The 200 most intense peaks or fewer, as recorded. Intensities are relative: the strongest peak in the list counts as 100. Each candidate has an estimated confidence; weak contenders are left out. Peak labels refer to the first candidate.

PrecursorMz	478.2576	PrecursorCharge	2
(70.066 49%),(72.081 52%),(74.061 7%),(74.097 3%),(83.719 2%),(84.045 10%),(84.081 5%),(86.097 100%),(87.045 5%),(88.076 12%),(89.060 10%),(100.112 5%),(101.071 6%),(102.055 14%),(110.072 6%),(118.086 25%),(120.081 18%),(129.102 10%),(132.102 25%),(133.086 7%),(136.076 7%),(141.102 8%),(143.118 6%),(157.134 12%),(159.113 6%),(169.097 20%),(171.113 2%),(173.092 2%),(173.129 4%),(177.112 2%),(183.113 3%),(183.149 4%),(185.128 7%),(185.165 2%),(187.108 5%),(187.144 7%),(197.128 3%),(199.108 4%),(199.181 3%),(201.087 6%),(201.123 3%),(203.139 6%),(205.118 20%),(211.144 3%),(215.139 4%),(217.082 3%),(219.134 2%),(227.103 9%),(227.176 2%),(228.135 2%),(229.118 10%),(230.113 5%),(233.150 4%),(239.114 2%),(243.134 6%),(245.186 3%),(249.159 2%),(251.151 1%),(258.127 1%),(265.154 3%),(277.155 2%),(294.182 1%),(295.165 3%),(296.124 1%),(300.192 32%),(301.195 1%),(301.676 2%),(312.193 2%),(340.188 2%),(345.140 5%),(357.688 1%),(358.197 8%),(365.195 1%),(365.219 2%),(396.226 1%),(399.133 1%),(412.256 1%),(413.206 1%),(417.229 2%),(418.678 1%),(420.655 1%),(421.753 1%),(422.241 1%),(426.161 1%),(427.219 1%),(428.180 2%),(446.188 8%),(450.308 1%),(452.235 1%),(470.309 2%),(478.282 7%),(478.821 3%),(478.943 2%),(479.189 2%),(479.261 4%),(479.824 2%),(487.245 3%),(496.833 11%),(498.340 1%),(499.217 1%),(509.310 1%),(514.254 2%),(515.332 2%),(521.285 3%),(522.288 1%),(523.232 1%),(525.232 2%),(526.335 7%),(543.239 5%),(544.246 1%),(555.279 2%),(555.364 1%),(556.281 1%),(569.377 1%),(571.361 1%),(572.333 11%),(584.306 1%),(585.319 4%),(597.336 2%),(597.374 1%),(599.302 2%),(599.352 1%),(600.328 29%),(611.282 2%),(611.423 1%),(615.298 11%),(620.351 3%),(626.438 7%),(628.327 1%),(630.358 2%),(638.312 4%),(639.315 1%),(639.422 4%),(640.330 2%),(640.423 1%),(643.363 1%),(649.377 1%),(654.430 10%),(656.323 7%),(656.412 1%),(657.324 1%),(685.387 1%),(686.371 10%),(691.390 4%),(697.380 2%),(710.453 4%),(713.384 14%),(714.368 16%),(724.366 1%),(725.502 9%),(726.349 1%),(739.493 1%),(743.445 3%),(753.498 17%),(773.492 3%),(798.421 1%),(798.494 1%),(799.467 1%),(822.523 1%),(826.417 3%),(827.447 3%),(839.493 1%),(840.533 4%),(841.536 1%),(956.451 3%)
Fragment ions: y1+ +L at 132.102 | y2+ +A at 203.139 | y3+ +P at 300.192 | b2+ +TQ at 230.113 | b3+ +D at 345.140 | b4+ +T at 446.188 | b5+ +P at 543.239 | b6+ +I at 656.323 | y2-H2O+ at 185.128 | b4-H2O+ at 428.180 | b5-H2O+ at 525.232 | b6-H2O+ at 638.312 | a1+ at 74.061 | a6+ at 628.327 | TPI-H2O internal at 294.182 | TPI internal at 312.193 | DTPI internal at 427.219 | P immonium at 70.066 | Q-NH3 immonium at 84.045 | L/I immonium at 86.097 | Q immonium at 101.071 | y3+ isotope at 301.195 | b5+ isotope at 544.246 | b6-H2O+ isotope at 639.315 | b6+ isotope at 657.324
Sequences that fit:
  TQDTPIPAL	0.99
PTMs: none | Backbone bonds with an ion: 7 of 8 | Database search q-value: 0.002 | From protein: Probable ubiquitin carboxyl-terminal hydrolase MINDY-4 (MINDY4, Q4G0A6) | Location: 90-98 | Neutral mass: 954.501 Da

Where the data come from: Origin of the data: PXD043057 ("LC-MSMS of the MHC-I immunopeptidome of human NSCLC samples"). The sample originates from Homo sapiens. Conditions of this sample: material: lung tumor tissue; clinical group: non-small cell lung carcinoma; extract: MHC class I immunoprecipitation (W6/32), eluted peptides. The peptides were not produced by a protease digestion step. What were the spectra measured on? orbitrap.